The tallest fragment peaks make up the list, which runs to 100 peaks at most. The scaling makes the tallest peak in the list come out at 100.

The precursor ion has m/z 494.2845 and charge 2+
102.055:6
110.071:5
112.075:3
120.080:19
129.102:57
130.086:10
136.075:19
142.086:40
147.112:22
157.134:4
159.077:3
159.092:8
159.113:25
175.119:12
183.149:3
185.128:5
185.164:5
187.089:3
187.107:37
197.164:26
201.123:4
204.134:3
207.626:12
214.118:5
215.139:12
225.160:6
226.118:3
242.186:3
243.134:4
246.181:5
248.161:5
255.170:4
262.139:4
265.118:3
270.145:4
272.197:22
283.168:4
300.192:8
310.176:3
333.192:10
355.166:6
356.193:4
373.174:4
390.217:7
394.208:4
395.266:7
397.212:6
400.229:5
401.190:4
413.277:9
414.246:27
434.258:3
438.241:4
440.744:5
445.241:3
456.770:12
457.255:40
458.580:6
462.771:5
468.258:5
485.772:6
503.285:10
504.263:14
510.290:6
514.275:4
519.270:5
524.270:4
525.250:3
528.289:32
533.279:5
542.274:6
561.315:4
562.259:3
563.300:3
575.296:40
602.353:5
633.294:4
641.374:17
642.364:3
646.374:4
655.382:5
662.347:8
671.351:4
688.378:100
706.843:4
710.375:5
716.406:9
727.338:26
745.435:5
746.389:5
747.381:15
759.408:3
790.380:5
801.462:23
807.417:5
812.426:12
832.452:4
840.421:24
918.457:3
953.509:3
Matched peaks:
| m/z | ion |
|---|---|
| 688.378 | y6+ |
| 129.102 | y1-H2O+ |
| 575.296 | y5+ |
| 159.113 | a1+ |
| 801.462 | y7+ |
| 147.112 | y1+ |
| 272.197 | a2+ |
| 504.263 | y4+ |
| 333.192 | y2+ |
| 130.086 | y1-NH3+ |
| 413.277 | b3+ |
| 300.192 | b2+ |
| 159.092 | imm. W |
| 395.266 | b3-H2O+ |
| 485.772 | p-NH3++ |
| 655.382 | b6+ |
| 283.168 | b2-NH3+ |
| 671.351 | y6-NH3+ |
| 356.193 | IAGN internal |
Rank 1: K[Carboxymethyl]IIAGNWK 0.75; alternatively none of these 0.25

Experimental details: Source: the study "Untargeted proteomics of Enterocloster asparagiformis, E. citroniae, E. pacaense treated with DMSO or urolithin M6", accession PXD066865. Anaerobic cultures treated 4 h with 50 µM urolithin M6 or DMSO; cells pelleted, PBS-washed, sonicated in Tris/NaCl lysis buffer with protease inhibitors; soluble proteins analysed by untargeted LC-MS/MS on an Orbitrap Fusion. The sample: material: cell lysate; treatment: vehicle (DMSO); time: 4 h. Protease: trypsin. The measurements were made on Orbitrap Fusion.